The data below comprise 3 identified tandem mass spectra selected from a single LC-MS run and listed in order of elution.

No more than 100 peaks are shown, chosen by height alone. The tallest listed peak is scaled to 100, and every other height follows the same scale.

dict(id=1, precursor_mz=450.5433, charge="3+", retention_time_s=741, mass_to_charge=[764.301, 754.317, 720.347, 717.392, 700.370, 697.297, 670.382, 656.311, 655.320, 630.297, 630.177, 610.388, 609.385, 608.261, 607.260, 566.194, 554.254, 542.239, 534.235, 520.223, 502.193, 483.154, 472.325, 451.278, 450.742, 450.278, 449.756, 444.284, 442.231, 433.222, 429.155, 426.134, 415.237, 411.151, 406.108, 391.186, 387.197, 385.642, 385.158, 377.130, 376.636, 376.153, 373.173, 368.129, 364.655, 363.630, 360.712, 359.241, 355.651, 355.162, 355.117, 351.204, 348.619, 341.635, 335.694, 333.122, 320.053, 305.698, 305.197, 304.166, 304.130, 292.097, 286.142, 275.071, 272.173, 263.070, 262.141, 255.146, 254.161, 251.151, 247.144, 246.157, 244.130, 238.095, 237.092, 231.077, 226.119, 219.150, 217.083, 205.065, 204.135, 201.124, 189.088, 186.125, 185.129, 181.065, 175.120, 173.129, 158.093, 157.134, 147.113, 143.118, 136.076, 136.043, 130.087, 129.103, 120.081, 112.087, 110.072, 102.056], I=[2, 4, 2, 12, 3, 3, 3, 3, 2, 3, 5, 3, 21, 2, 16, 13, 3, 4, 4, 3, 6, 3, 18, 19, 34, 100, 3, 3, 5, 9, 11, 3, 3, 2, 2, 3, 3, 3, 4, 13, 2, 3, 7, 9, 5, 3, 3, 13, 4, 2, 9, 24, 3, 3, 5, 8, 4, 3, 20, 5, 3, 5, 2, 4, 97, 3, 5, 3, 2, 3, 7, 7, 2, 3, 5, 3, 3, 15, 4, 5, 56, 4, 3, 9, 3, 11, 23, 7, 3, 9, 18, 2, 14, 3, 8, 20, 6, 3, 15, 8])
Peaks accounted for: 129.103 = y1-H2O, 147.113 = y1, 607.260 = y5, 130.087 = y1-NH3, 102.056 = immonium E, 373.173 = b3, 262.141 = y2, 391.186 = y3, 226.119 = b2-H2O, 520.223 = y4, 304.130 = y5^2+, 720.347 = y6, 244.130 = b2, 355.162 = b3-H2O, 608.261 = y5 iso1
Proposed sequence: DKEQELSEEDK
Reliability: 90%
Explained intensity: 11%
From protein: 26S proteasome non-ATPase regulatory subunit 2 (PSMD2, Q13200)

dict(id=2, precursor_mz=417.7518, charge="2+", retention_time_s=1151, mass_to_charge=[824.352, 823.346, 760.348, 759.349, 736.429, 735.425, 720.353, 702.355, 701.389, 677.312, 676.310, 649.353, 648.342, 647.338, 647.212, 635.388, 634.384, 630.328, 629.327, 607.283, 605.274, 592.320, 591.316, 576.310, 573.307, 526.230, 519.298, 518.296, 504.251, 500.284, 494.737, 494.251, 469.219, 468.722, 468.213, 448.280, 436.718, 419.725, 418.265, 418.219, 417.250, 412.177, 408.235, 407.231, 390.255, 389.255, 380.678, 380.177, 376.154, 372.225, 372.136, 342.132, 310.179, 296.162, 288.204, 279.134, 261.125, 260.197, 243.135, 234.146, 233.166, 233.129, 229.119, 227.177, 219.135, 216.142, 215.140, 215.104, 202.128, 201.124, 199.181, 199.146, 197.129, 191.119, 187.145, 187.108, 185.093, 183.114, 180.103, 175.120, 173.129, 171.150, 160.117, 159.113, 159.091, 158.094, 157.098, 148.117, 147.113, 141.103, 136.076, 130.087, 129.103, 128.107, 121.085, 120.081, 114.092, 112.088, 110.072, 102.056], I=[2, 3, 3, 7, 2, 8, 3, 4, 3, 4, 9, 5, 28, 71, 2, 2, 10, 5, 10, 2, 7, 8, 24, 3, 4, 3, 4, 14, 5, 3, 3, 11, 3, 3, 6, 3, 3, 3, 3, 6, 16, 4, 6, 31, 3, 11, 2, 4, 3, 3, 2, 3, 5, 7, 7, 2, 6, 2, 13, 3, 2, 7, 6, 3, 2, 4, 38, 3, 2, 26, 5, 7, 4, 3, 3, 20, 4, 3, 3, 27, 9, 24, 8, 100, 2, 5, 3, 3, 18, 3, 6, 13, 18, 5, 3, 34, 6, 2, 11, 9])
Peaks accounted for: 201.124 = b2, 129.103 = y1-H2O, 147.113 = y1, 130.087 = y1-NH3, 634.384 = y6, 173.129 = a2, 735.425 = y7, 183.114 = b2-H2O, 148.117 = y1 iso1, 448.280 = y4, 635.388 = y6 iso1, 736.429 = y7 iso1, 202.128 = b2 iso1, 260.197 = y2
Proposed sequence: VTSVSTLK
Reliability: 90%
Explained intensity: 14%
From protein: Heat shock factor protein 1 (HSF1, Q00613)

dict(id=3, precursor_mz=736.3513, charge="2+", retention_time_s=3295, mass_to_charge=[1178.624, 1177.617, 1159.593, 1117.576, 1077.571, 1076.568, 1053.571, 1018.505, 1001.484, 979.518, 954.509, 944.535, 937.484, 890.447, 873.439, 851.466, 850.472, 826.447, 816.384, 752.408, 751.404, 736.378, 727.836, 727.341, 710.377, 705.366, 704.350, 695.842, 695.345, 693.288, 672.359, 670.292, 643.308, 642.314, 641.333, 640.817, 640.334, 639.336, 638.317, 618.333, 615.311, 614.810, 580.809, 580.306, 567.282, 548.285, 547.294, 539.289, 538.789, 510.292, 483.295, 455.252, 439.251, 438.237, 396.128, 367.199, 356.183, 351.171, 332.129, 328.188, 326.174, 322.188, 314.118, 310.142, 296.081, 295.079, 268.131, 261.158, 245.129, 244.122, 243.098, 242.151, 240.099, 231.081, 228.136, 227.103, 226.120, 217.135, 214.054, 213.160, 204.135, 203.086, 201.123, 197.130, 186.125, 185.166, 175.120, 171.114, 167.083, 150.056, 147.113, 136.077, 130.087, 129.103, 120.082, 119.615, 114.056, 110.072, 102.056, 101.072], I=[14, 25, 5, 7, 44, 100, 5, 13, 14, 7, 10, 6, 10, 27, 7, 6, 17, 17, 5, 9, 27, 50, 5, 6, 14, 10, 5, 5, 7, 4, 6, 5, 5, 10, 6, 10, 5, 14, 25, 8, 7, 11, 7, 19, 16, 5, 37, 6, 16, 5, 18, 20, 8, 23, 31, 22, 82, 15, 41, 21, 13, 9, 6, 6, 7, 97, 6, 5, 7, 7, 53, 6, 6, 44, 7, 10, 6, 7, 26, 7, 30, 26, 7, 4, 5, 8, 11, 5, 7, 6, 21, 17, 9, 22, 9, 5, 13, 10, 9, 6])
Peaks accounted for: 1076.568 = y10, 295.079 = b2, 231.081 = b2-CH4SO, 1077.571 = y10 iso1, 332.129 = b3-CH4SO, 396.128 = b3, 204.135 = y2, 751.404 = y7, 638.317 = y6, 1177.617 = y11, 438.237 = y4, 129.103 = y1-H2O, 367.199 = y3, 147.113 = y1, 580.306 = y11-H2O^2+, 850.472 = y8, 136.077 = immonium Y, 567.282 = y5, 538.789 = y10^2+, 639.336 = internal PEVLAE, 1178.624 = y11 iso1, 326.174 = internal PEV, 130.087 = y1-NH3, 102.056 = immonium E, 752.408 = y7 iso1, 979.518 = y9, 296.081 = b2 iso1, 580.809 = y11-H2O^2+ iso1, 727.341 = precursor-H2O^2+, 539.289 = y10^2+ iso1, 186.125 = y2-H2O, 640.334 = internal PEVLAE iso1, 704.350 = precursor-CH4SO^2+, 510.292 = internal PEVLA
Proposed sequence: M[+15.9949]M[+15.9949]TPEVLAEAYGK
Reliability: 99%
Explained intensity: 49%
From protein: 5'-nucleotidase domain-containing protein 1 (NT5DC1, Q5TFE4)

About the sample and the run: The material is from Homo sapiens. Experimental condition: strain: U-2 OS; material: cells. Digest: trypsin. Instrument = Q Exactive HF; fragmentation = HCD.